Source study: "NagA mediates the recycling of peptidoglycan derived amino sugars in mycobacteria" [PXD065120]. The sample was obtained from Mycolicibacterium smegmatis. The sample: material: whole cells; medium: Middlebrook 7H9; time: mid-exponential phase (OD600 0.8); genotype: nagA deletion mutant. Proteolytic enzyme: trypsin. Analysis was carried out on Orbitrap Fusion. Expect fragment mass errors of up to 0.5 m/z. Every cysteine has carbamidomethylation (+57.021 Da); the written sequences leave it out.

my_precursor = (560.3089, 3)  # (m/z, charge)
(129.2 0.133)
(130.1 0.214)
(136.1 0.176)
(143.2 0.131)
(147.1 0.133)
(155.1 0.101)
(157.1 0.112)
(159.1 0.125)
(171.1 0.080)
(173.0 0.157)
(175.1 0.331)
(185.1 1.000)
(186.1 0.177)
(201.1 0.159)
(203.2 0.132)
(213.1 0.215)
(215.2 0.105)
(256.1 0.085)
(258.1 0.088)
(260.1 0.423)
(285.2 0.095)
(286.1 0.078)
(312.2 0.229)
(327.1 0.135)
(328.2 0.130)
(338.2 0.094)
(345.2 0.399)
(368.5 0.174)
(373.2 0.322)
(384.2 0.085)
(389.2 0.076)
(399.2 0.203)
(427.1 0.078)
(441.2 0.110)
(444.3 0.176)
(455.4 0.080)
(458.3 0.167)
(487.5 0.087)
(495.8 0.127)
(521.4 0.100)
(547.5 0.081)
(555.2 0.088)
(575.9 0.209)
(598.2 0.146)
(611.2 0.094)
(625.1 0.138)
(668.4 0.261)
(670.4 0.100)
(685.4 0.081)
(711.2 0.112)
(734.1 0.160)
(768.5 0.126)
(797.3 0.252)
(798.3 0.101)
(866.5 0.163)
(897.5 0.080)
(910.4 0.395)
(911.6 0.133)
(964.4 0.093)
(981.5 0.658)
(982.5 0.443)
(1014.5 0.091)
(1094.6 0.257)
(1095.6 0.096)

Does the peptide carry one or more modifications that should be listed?
No reportable modification.

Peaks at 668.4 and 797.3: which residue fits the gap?
The distance between the peaks is 128.9, which fits the residue mass of glutamate (E), 129.0.

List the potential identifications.
IVSDGLIALENLEHR
Est. probability: 99%

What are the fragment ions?
157.1 -> y1-H2O | 175.1 -> y1 | 185.1 -> a2 | 213.1 -> b2 | 312.2 -> y2 | 399.2 -> y6++ | 441.2 -> y3 | 444.3 -> a5 | 668.4 -> y5 | 734.1 -> y13++ | 797.3 -> y6 | 798.3 -> y6 isotope | 910.4 -> y7 | 911.6 -> y7 isotope | 964.4 -> y8-NH3 | 981.5 -> y8 | 982.5 -> y8 isotope | 1094.6 -> y9 | 1095.6 -> y9 isotope

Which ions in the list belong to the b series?
b2.

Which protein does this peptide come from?
Ferredoxin-dependent glutamate synthase 1 (MSMEG_3225, A0QXA1), residues 38 to 52.